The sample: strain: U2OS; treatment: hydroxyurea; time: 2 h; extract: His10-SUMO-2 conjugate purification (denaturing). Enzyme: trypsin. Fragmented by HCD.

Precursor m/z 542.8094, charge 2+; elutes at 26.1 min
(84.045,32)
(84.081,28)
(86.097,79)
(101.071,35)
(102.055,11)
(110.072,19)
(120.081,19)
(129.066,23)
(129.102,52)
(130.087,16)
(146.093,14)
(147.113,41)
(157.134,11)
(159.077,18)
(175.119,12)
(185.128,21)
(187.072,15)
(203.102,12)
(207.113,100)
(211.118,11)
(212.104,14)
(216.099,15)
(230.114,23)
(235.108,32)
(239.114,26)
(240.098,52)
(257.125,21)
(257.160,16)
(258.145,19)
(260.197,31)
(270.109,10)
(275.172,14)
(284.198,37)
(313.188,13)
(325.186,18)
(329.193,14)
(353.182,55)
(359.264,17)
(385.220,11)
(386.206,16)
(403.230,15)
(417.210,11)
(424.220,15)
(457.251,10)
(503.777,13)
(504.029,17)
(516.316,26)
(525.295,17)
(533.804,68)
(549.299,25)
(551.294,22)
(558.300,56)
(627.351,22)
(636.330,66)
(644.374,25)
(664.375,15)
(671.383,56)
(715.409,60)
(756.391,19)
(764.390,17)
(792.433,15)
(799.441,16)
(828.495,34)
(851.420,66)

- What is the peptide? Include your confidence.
    QQLAQLQQK (prob. 99%)

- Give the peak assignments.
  {"84.045": "immonium Q-NH3", "84.081": "immonium K-NH3", "86.097": "immonium L/I", "101.071": "a1", "129.102": "y1-H2O", "130.087": "y1-NH3", "147.113": "y1", "239.114": "b2-H2O", "240.098": "b2-NH3", "257.125": "b2", "257.160": "y2-H2O", "258.145": "y2-NH3", "275.172": "y2", "313.188": "QLA internal", "353.182": "b3-NH3", "385.220": "y3-H2O", "386.206": "y3-NH3", "403.230": "y3", "424.220": "b4-NH3", "516.316": "y4", "533.804": "parent-H2O(2+)", "551.294": "b5-H2O", "627.351": "y5-NH3", "644.374": "y5", "664.375": "b6-H2O", "715.409": "y6", "792.433": "b7-H2O", "828.495": "y7"}

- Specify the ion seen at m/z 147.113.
  What appears at m/z 147.113 is y1, namely the last residue (K), charge 1+.

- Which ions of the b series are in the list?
  b2.

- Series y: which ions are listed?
  y1, y2, y3, y4, y5, y6 and y7.

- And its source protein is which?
  Enhancer of polycomb homolog 2 (EPC2, Q52LR7), residues 596 to 604.